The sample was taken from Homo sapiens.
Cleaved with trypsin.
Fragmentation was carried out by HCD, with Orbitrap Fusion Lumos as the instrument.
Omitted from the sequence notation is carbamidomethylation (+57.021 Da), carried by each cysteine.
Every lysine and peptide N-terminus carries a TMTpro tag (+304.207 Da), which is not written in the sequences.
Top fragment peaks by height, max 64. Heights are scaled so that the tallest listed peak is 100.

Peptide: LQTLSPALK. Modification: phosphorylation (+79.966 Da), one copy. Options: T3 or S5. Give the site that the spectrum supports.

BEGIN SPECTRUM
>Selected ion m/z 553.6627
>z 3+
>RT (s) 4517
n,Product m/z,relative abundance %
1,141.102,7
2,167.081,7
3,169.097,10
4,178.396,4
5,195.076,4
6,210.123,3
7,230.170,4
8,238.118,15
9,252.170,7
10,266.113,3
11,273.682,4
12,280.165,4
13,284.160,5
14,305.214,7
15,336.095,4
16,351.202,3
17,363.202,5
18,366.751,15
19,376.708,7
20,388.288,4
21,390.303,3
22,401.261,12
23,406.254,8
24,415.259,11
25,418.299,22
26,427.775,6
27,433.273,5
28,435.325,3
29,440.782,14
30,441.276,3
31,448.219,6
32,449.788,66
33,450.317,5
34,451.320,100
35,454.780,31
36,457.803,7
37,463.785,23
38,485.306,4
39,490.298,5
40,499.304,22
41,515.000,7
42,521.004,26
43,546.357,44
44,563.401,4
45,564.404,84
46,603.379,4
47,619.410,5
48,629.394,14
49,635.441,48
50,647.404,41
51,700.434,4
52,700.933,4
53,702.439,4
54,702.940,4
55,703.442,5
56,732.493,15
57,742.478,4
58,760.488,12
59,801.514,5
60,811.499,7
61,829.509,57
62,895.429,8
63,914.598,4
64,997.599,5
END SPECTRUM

Localization to S5 is in line with b(3) at 647.404 and b(4) at 760.488; localization to T3 is not. The modified residue is S5: LQTLS[+79.9663]PALK.

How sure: near certain
Fragment matches: 451.320 y(1); 564.404 y(2); 829.509 b(5)-H3PO4; 635.441 y(3); 546.357 b(2); 647.404 b(3); 521.004 prec-H3PO4^3; 418.299 b(1); 732.493 y(4); 366.751 y(4)^2; 629.394 b(3)-H2O; 401.261 y(5)-H3PO4^2; 760.488 b(4); 169.097 int PA; 141.102 int PA-CO; 457.803 y(6)-H3PO4^2; 305.214 tag ion; 997.599 b(7)-H3PO4; 619.410 a(3); 801.514 y(5)-H3PO4; 336.095 int S[+79.9663]PA; 914.598 y(6)-H3PO4; 742.478 b(4)-H2O; 390.303 a(1)